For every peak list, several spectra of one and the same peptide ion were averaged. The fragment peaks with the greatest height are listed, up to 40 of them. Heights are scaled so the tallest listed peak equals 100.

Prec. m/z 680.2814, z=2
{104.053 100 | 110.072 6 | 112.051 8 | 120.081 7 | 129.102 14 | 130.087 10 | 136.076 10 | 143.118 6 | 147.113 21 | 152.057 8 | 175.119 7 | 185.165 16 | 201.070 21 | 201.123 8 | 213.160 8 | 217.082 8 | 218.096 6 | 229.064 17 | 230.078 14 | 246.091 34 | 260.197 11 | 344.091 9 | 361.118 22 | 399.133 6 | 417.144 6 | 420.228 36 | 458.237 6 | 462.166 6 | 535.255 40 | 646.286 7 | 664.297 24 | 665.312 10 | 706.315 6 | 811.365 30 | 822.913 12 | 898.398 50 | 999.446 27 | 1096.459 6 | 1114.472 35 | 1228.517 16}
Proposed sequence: MNDTSFEN[Deamidated]C[Carbamidomethyl]IK [99%]
Molecular formula: C55H86N14O22S2
Monoisotopic mass: 1358.5483 Da
Explained intensity: 79%
Bond coverage: 10 of 10
From protein: Anaerobic glycerol-3-phosphate dehydrogenase subunit C (glpC, P0A996)
Residues: 1-11
Organism: Escherichia coli
Marked peaks: immonium M 104.053; y7 898.398; y4 535.255; y3 420.228; y9 1114.472; b2 246.091; y6 811.365; y8 999.446; y5 664.297; b3 361.118; y1 147.113; b2-NH3 229.064; y10 1228.517; y1-H2O 129.102; int(ND) 230.078; y2 260.197; y1-NH3 130.087; b3-NH3 344.091; int(DT) 217.082; y5-H2O 646.286; immonium F 120.081; b4 462.166; a2 218.096; y9-H2O 1096.459

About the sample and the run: Species sampled: Escherichia coli. For these spectra the fragmentation method was HCD.